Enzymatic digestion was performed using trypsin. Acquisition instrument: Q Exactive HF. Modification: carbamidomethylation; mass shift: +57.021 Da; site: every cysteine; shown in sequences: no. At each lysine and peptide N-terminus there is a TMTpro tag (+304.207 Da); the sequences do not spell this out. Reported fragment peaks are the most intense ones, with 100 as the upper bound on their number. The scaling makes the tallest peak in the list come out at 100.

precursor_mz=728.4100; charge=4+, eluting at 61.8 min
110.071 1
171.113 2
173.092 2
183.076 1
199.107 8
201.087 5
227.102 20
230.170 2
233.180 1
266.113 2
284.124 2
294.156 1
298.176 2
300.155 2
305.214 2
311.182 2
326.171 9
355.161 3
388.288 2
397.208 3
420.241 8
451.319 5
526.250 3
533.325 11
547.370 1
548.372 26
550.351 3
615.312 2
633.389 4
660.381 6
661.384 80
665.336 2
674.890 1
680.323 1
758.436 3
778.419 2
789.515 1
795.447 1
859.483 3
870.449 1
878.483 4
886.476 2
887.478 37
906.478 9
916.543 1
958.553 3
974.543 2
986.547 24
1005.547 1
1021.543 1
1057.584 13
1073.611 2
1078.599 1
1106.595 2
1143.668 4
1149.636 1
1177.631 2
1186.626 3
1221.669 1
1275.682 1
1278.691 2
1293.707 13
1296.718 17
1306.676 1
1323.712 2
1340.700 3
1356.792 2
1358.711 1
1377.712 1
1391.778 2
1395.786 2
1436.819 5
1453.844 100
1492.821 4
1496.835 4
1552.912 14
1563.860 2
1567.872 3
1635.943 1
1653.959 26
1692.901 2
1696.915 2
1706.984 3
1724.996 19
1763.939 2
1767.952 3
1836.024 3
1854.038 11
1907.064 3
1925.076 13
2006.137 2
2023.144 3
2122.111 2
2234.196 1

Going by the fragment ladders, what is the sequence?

The precursor ion (m/z 728.4100, charge 4+) has a neutral mass of 2909.611 Da.

y series, read from the C-terminus, starting from water plus a proton (19.018):
y1 451.319: +432.301 = K(+304.21)
y2 548.372: +97.053 = P
y4 789.515: +241.143 = maybe L/I + Q; order not shown
y ion 1143.668: +354.153 = a stretch of undetermined residues
y ion 1356.792: +213.124 = maybe G + R, or N + V; order not shown
y ion 1453.844: +97.052 = P
y ion 1552.912: +99.068 = V
y ion 1653.959: +101.047 = T
y ion 1724.996: +71.037 = A
y ion 1854.038: +129.042 = E
y ion 1925.076: +71.038 = A
Gap from the last y ion to MH+: 985.54 = a stretch of undetermined residues

The b ions, taken from the N-terminus, build up from a proton (1.007):
b1 420.241: +419.234 = D with the terminal +304.21
b2 533.325: +113.084 = L/I
b3 661.384: +128.059 = Q
b4 758.436: +97.052 = P
b5 887.478: +129.042 = E
b6 986.547: +99.069 = V
b7 1057.584: +71.037 = A
b8 1186.626: +129.042 = E
b10 1358.711: +172.085 = maybe A + T; order not shown
b ion 1767.952: +409.241 = a stretch of undetermined residues
b ion 2122.111: +354.159 = a stretch of undetermined residues

That gives DLQPEVAEATVP<213.124><354.159><241.143>PK; these steps do not settle the rest. Read L as L or I.

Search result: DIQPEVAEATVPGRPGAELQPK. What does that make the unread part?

- GR: calculated 213.123, observed 213.124
- PGAE: calculated 354.154, observed 354.159
- LQ: calculated 241.143, observed 241.143
The whole peptide comes to 2909.611 Da, against 2909.611 measured.

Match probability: 0.99
Fragment matches: 451.319: y1, 548.372: y2, 789.515: y4, 1143.668: y8, 1356.792: y10, 1453.844: y11, 1552.912: y12, 1653.959: y13, 1724.996: y14, 1854.038: y15, 1925.076: y16, 420.241: b1, 533.325: b2, 661.384: b3, 758.436: b4, 887.478: b5, 986.547: b6, 1057.584: b7, 1186.626: b8, 1358.711: b10, 1767.952: b14, 2122.111: b18, 1436.819: y11-17, 1635.943: y13-18, 1706.984: y14-18, 1836.024: y15-18, 1907.064: y16-18, 2006.137: y17-18, 870.449: b5-17, 1340.700: b10-18, 633.389: a3, 859.483: a5, 958.553: a6, 171.113: internal-VA, 173.092: internal-AT, 183.076: internal-AE-18, 199.107: internal-PE-28, 201.087: internal-AE, 227.102: internal-PE, 298.176: internal-TVP, 300.155: internal-EVA, 311.182: internal-PGR, 326.171: internal-PEV, 355.161: internal-QPE, 397.208: internal-PEVA, 526.250: internal-PEVAE, 305.214: intact tag